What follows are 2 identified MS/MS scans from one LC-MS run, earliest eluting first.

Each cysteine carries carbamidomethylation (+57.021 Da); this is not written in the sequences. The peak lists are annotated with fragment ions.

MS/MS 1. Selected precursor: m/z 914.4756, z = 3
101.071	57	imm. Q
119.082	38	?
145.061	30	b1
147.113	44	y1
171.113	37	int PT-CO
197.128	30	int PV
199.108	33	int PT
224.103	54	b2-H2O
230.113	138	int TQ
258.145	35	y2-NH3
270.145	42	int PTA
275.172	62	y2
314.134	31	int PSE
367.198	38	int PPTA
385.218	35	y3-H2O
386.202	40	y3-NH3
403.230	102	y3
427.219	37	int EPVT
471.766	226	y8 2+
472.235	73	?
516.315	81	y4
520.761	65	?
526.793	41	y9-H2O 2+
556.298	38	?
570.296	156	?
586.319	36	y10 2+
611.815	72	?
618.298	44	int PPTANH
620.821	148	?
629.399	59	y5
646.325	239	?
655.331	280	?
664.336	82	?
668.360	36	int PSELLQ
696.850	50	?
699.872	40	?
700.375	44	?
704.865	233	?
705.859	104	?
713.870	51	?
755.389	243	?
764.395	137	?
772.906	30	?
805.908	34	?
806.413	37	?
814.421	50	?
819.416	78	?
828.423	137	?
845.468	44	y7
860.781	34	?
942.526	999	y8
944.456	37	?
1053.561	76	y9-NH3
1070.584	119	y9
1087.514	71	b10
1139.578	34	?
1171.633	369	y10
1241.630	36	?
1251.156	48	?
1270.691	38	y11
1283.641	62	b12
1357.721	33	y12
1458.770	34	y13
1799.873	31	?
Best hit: [Carbamyl]-TPPTANHPVEPVTSVTQPSELLQQK
P(correct): 99%
Monoisotopic mass: 2740.4032 Da
Intensity explained: 55%

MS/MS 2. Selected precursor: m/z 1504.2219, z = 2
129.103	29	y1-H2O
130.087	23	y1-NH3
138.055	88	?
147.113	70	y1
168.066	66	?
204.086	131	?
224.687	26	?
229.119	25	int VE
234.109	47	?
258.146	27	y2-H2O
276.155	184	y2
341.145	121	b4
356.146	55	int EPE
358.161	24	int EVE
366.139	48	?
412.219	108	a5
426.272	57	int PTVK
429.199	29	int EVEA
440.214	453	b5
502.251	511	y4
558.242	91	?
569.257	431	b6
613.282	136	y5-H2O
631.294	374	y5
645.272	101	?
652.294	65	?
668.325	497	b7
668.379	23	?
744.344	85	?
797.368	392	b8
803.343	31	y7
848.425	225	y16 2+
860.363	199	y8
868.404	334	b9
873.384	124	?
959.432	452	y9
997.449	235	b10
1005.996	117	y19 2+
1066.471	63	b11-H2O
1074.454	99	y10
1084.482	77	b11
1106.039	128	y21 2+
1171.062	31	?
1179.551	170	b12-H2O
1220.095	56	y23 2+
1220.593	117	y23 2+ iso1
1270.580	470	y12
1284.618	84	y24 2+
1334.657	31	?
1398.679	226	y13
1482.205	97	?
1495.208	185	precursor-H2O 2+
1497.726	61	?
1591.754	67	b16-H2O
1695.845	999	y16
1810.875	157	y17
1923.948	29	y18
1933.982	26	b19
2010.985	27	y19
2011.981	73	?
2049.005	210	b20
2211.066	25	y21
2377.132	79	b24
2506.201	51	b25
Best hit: [Gln->pyro-Glu]-QGTAVEVEAESLDPTVKPVDVGGDEPEEK
P(correct): 99%
Monoisotopic mass: 3006.4193 Da
Intensity explained: 88%

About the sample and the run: The sample comes from Homo sapiens. Conditions of this sample: material: cells; strain: 143B.TK- and its rho0 derivative (mixed); method: SILAC labelling, Q Exactive; silac mix: rho0 cells versus parental 143B.TK- cells. Enzymatic digestion was performed using trypsin. The peptide ions were fragmented by HCD.